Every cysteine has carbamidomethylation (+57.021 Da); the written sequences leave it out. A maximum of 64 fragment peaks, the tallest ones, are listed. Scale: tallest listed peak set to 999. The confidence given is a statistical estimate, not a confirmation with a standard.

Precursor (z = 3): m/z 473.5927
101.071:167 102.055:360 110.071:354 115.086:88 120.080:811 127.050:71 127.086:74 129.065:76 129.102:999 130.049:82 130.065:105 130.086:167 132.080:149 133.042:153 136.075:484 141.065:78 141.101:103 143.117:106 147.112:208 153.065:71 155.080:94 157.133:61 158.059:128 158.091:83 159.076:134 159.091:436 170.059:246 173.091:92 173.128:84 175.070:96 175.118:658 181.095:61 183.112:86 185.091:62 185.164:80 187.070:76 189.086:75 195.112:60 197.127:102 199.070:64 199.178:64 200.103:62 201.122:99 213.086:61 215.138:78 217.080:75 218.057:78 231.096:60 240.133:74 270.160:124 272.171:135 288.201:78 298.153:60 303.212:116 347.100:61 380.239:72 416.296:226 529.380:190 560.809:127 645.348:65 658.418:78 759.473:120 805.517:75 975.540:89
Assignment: WKESETEILKR 99%
Modified residues: none
Formula: C63H103N17O20
Calculated mass: 1417.7565 Da
Precursor error: -0.2 ppm
Bond coverage: 8 of 10
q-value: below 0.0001
Protein: Uncharacterized protein (PTTT1_LOCUS21643, A0A8J9TC87)
Organism: Phaeodactylum tricornutum
Order not shown by the fragments: W1-K2, S4-E5
Assignments: immonium E 102.06, b2^2+ 158.09, immonium W 159.09, y1 175.12, b2-NH3 298.15, y2 303.21, y6^2+ 380.24, y3 416.30, y4 529.38, y5 658.42, y6 759.47, y8 975.54

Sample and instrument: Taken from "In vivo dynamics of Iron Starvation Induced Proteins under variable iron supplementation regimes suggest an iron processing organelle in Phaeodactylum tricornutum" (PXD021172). The specimen is from Phaeodactylum tricornutum. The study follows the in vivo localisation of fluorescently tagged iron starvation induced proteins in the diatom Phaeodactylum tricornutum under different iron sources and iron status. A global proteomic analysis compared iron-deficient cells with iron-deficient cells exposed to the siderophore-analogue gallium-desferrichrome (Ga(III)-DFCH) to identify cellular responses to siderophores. Sample details: material: cells. Digestion protease: trypsin. The data come from Q Exactive Plus.